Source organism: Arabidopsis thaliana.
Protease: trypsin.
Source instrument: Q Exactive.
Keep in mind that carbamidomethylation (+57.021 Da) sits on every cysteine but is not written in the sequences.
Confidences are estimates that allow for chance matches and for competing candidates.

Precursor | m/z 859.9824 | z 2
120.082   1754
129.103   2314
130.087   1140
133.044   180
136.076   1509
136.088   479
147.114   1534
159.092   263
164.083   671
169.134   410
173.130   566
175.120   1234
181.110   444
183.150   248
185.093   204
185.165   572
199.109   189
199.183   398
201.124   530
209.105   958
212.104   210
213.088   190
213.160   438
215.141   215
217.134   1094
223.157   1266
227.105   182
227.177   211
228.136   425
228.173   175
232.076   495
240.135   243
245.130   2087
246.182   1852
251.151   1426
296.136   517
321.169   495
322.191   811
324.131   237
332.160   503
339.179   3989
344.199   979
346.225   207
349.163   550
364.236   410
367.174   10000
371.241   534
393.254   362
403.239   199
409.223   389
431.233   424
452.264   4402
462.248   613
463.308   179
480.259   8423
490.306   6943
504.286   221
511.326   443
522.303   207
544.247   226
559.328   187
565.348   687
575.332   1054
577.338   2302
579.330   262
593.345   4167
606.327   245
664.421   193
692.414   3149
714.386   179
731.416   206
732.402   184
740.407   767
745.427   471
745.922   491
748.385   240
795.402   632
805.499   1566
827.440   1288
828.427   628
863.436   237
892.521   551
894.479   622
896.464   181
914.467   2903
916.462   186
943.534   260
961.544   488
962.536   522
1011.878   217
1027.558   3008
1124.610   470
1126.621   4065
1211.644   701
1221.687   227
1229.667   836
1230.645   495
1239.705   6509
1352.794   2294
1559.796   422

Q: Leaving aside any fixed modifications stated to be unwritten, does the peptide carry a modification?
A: No, there is none to report.

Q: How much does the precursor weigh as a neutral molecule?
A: It is 1717.950 Da, since (m/z − 1.00728) × 2 gives that value.

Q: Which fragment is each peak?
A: y1 +K 147.114; y2 +V 246.182; y3 +F 393.254; y4 +P 490.306; y5 +S 577.338; y6 +Y 740.407; y7 +S 827.440; y8 +S 914.467; y9 +L 1027.558; y10 +V 1126.621; y11 +I 1239.705; y12 +I 1352.794; y13 2+ +H 745.427; b4 367.174; b5 +I 480.259; b6 +I 593.345; b7 +V 692.414; b8 +L 805.499; b9 +S 892.521; b12 +SYS 1229.667; y1-H2O 129.103; y1-NH3 130.087; y2-H2O 228.173; y5-H2O 559.328; y8-H2O 896.464; y11-H2O 1221.687; b3-H2O 212.104; b4-H2O 349.163; b5-H2O 462.248; b6-H2O 575.332; b10-H2O 961.544; b11-H2O 1124.610; b12-H2O 1211.644; b12-H2O 2+ 606.327; a4 339.179; a5 452.264; a6 565.348; a7 664.421; int. LS-CO 173.130; int. AH-CO 181.110; int. SP 185.093; int. IV-CO 185.165; int. II-CO 199.183; int. LS 201.124; int. AH 209.105; int. IV 213.160; int. PF-CO 217.134; int. HI-CO 223.157; int. II 227.177; int. PF 245.130; int. HI 251.151; int. SAH 296.136; int. AHI 322.191; int. SPF 332.160; int. PFV 344.199; int. HII 364.236; int. SAHI 409.223; int. SPFV 431.233; int. HIIV 463.308; imm(F) 120.082; imm(Y) 136.076; y13 2+ isotope 745.922

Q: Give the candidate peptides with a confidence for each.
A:
1. ASAHIIVLSSYSPFVK, 99%

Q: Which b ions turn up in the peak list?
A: b4, b5, b6, b7, b8, b9 and b12.